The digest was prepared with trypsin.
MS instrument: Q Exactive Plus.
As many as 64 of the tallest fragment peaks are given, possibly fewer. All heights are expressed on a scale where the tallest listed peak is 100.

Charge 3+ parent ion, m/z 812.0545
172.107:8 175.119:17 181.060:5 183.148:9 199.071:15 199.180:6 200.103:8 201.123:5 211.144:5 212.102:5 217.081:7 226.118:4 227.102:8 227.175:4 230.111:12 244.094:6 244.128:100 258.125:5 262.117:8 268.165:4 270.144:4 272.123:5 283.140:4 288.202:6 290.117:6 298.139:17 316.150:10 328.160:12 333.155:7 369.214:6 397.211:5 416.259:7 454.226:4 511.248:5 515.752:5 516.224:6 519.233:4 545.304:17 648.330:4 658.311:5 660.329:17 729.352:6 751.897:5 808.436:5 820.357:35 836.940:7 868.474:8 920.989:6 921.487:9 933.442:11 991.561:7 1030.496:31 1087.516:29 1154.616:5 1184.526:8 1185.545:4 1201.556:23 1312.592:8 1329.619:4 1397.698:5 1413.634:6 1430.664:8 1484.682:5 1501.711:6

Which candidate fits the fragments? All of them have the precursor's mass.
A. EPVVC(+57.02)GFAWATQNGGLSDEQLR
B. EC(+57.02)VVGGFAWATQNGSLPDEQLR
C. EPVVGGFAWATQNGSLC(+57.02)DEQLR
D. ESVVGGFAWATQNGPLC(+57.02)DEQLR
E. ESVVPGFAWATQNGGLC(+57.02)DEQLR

D

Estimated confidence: confident, 99%
Interpreted peaks: 175.119 [y1], 183.148 [int(PL-CO)], 199.071 [b2-H2O], 211.144 [int(PL)], 212.102 [int(TQ-H2O)], 217.081 [b2], 230.111 [int(TQ)], 258.125 [int(AW)], 262.117 [int(GGF)], 268.165 [int(GPL)], 288.202 [y2], 298.139 [b3-H2O], 316.150 [b3], 333.155 [int(GGFA)], 397.211 [b4-H2O], 416.259 [y3], 454.226 [b5-H2O], 511.248 [b6-H2O], 515.752 [y8++], 545.304 [y4], 658.311 [b7-H2O], 660.329 [y5], 729.352 [b8-H2O], 820.357 [y6], 933.442 [b9], 1030.496 [y8], 1087.516 [y9], 1184.526 [y10-NH3], 1201.556 [y10], 1312.592 [y11-NH3], 1329.619 [y11], 1413.634 [y12-NH3], 1430.664 [y12], 1484.682 [b15-NH3], 1501.711 [b15]